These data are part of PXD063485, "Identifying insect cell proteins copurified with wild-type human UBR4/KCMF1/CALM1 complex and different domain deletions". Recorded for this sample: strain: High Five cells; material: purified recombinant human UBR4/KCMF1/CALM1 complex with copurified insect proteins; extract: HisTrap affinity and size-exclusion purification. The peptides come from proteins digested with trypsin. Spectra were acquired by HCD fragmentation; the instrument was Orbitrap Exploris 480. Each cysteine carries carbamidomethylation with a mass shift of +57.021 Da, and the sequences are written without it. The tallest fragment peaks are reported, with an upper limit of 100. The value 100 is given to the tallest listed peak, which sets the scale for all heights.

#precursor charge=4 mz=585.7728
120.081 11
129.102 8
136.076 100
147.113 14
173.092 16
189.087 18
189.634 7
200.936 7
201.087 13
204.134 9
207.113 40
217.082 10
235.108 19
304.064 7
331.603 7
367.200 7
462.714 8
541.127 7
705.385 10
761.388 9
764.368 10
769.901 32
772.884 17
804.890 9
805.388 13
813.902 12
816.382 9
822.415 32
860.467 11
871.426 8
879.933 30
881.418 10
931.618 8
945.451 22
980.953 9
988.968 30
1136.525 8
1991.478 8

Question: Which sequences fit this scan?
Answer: YAESMDVNFRTWMRWYGK
Assignment confidence: 0.99

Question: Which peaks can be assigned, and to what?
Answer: imm. F (120.081); y_1-H2O+ (129.102); imm. Y (136.076); y_1+ (147.113); int AE-CO (173.092); int ES-CO (189.087); int AE (201.087); y_2+ (204.134); a_2+ (207.113); int ES (217.082); b_2+ (235.108); y_3+ (367.200); y_11-NH3++ (764.368); y_11++ (772.884); y_12-NH3++ (813.902); y_12++ (822.415); y_13-NH3++ (871.426); y_13++ (879.933); y_14++ (945.451); y_15++ (988.968)

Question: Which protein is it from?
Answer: Histone-lysine N-methyltransferase, H3 lysine-79 specific (LOC113496303, A0A7E5VSL0), residues 195 to 212.